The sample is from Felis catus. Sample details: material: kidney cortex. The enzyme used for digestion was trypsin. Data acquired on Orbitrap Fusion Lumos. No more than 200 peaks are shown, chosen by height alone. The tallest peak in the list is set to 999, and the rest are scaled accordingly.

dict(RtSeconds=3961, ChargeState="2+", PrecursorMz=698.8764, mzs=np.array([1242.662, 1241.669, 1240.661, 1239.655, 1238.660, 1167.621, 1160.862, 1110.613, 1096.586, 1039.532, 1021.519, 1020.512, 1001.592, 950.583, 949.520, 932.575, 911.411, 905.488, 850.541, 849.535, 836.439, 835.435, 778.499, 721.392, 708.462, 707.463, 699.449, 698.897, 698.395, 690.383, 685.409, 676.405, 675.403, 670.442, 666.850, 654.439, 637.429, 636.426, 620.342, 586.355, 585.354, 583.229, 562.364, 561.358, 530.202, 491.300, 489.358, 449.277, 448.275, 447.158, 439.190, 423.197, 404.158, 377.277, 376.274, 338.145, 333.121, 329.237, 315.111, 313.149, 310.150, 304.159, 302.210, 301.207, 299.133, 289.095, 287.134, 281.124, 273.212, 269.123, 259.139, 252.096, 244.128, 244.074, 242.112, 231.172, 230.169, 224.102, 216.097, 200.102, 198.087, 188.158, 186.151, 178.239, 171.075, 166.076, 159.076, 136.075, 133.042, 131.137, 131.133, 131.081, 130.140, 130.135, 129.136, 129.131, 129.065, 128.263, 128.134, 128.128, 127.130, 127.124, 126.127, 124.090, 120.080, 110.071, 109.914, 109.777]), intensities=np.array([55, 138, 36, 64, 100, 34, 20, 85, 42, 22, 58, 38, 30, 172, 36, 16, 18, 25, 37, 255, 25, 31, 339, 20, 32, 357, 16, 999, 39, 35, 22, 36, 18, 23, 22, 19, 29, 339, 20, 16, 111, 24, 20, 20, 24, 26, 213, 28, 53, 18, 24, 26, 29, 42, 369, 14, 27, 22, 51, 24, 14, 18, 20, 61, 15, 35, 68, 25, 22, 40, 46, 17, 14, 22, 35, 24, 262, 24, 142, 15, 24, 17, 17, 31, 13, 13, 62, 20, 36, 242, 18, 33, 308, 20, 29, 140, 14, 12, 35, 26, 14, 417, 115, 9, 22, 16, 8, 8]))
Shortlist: {"SAGAC(cam)TAAAFLK(tmt)": "high"}
Calculated monoisotopic mass: 1395.7383 Da | Error: -0.1 ppm | Share of listed intensity explained: 64% | Cleavages seen: 10 of 11 | Protein: Cytosol aminopeptidase (LAP3, A0ABI7ZES9) | Organism: Felis catus | Order not fixed by the main ion series: S1-A2
Peak identities: 120.080 -> F immonium; 126.127 -> tag reporter; 127.124 -> tag reporter; 127.130 -> tag reporter; 128.128 -> tag reporter; 128.134 -> tag reporter; 129.065 -> AG internal; 129.131 -> tag reporter; 129.136 -> tag reporter; 130.135 -> tag reporter; 130.140 -> tag reporter; 131.133 -> tag reporter; 131.137 -> tag reporter; 133.042 -> C(cam) immonium; 159.076 -> b2; 198.087 -> b3-H2O; 200.102 -> AGA internal; 216.097 -> b3; 230.169 -> intact tag; 231.172 -> intact tag isotope; 244.128 -> TAA internal; 259.139 -> a4; 269.123 -> b4-H2O; 287.134 -> b4; 289.095 -> GAC(cam) internal; 315.111 -> AC(cam)T-H2O internal; 333.121 -> AC(cam)T internal; 376.274 -> y1; 377.277 -> y1 isotope; 404.158 -> AC(cam)TA internal; 489.358 -> y2; 530.202 -> b6-H2O; 636.426 -> y3; 637.429 -> y3 isotope; 707.463 -> y4; 708.462 -> y4 isotope; 778.499 -> y5; 849.535 -> y6; 850.541 -> y6 isotope; 932.575 -> y7-H2O; 950.583 -> y7; 1110.613 -> y8; 1238.660 -> y10; 1239.655 -> y10 isotope; 1240.661 -> y10 2nd isotope